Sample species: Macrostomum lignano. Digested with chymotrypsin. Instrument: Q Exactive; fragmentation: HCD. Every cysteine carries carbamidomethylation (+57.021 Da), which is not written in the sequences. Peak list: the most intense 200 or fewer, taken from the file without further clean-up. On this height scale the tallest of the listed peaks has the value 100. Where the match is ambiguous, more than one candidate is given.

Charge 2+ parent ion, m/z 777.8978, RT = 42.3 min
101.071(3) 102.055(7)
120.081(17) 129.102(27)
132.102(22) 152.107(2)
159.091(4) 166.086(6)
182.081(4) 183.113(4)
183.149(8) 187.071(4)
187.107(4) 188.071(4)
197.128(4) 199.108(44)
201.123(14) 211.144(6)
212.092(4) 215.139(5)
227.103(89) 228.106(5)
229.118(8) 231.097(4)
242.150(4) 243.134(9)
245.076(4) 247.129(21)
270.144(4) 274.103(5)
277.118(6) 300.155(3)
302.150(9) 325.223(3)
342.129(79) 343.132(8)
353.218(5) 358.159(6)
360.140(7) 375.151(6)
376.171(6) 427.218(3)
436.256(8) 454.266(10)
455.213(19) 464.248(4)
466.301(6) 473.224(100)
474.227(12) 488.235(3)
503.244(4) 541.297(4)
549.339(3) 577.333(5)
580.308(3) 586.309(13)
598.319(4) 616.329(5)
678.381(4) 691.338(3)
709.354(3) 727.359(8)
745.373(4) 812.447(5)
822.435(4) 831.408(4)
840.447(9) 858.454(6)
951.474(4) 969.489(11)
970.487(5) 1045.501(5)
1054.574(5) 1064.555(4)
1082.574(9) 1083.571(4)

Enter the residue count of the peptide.
Residues: 14.

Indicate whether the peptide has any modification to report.
Yes (cyclisation to pyroglutamate on the N-terminus).

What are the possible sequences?
[Gln->pyro-Glu]-QLKTSGEIELPEDL 99%

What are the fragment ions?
[(101.07, "immonium Q"), (102.06, "immonium E"), (132.10, "y1"), (197.13, "a2"), (229.12, "y2-H2O"), (247.13, "y2"), (274.10, "internal-SGE"), (300.16, "internal-GEI"), (325.22, "a3"), (342.13, "internal-PED"), (343.13, "internal-PED iso1"), (353.22, "b3"), (358.16, "y3-H2O"), (375.15, "internal-TSGE"), (376.17, "y3"), (436.26, "b4-H2O"), (454.27, "b4"), (455.21, "y4-H2O"), (473.22, "y4"), (474.23, "y4 iso1"), (541.30, "b5"), (580.31, "b6-H2O"), (586.31, "y5"), (598.32, "b6"), (709.35, "b7-H2O"), (727.36, "b7"), (812.45, "a8"), (822.44, "b8-H2O"), (840.45, "b8"), (951.47, "b9-H2O"), (969.49, "b9"), (970.49, "b9 iso1"), (1054.57, "a10"), (1064.56, "b10-H2O"), (1082.57, "b10"), (1083.57, "b10 iso1")]